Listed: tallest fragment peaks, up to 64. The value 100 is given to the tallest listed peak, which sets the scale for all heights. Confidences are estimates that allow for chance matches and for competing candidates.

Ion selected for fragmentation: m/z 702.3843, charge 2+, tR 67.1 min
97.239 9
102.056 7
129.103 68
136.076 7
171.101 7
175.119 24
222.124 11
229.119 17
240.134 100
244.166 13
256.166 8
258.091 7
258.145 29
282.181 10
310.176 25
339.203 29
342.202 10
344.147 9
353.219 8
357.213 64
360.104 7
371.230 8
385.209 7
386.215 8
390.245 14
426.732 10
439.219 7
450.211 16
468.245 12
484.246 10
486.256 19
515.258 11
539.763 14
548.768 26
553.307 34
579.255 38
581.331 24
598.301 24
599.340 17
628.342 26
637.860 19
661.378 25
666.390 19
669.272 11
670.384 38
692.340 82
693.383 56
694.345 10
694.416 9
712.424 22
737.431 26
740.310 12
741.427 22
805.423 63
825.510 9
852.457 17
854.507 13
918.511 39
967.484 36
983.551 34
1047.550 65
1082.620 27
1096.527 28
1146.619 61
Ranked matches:
- EKVELILEQM[+15.9949]R - 0.99
PTMs: oxidation on M10
Calculated mass: 1402.7490 Da
Error: +3.6 ppm
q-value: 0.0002
Protein match: GH11341p (Rpn5, Q9V3Z4)
Precursor neutral mass: 1402.754 Da
Order taken from the database: Q9-M10
Assignments: 102.056 is a1 | 175.119 is y1 | 229.119 is VE internal | 240.134 is b2-H2O | 258.145 is b2 | 339.203 is b3-H2O | 342.202 is VEL internal | 357.213 is b3 | 386.215 is y3-CH4SO | 450.211 is y3 | 468.245 is b4-H2O | 486.256 is b4 | 515.258 is y4-CH4SO | 579.255 is y4 | 581.331 is b5-H2O | 599.340 is b5 | 628.342 is y5-CH4SO | 637.860 is y10++ | 670.384 is p-CH4SO++ | 692.340 is y5 | 693.383 is p-H2O++ | 694.416 is b6-H2O | 712.424 is b6 | 741.427 is y6-CH4SO | 805.423 is y6 | 825.510 is b7 | 854.507 is y7-CH4SO | 918.511 is y7 | 983.551 is y8-CH4SO | 1047.550 is y8 | 1082.620 is y9-CH4SO | 1146.619 is y9

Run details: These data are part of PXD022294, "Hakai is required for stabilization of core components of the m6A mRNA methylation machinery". The sample derives from Drosophila melanogaster. Recorded for this sample: strain: S2R+; material: cells; silac mix: Hakai knockdown (heavy) vs lacZ control knockdown (light), forward. enzyme=trypsin. The mass spectrometer used was Q Exactive Plus, with HCD as the fragmentation method.